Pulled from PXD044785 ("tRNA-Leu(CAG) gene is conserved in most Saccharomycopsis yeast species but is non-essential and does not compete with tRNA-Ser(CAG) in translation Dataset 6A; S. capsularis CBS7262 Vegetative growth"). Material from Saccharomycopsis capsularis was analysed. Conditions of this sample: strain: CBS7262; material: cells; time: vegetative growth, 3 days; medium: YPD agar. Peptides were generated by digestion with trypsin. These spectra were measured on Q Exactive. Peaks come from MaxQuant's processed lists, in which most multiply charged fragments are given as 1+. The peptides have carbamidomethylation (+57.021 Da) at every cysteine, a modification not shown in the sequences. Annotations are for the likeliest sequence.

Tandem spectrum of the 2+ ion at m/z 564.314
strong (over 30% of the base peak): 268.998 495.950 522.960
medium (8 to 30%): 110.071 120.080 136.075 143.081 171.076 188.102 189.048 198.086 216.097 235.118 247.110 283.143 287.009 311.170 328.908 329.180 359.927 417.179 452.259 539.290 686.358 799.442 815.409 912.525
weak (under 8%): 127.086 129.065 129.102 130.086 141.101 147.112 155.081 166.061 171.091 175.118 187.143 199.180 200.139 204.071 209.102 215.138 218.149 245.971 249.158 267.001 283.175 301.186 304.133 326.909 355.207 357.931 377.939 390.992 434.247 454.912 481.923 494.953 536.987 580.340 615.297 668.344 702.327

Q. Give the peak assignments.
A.
* 110.071 = immonium H
* 120.080 = immonium F
* 129.102 = y1-H2O+
* 130.086 = y1-NH3+
* 147.112 = y1+
* 188.102 = a2+
* 198.086 = b2-H2O+
* 200.139 = y2-H2O+
* 216.097 = b2+
* 218.149 = y2+
* 301.186 = a3+
* 311.170 = b3-H2O+
* 329.180 = b3+
* 355.207 = y3+
* 434.247 = y4-H2O+
* 452.259 = y4+
* 539.290 = y5+
* 668.344 = y6-H2O+
* 686.358 = y6+
* 799.442 = y7+
* 912.525 = y8+

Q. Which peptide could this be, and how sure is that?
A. NTLLFSPHAK
Posterior probability: 99%

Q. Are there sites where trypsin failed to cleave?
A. Count: 0.

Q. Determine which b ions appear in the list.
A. b2 and b3.

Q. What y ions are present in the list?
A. y1, y2, y3, y4, y5, y6, y7 and y8.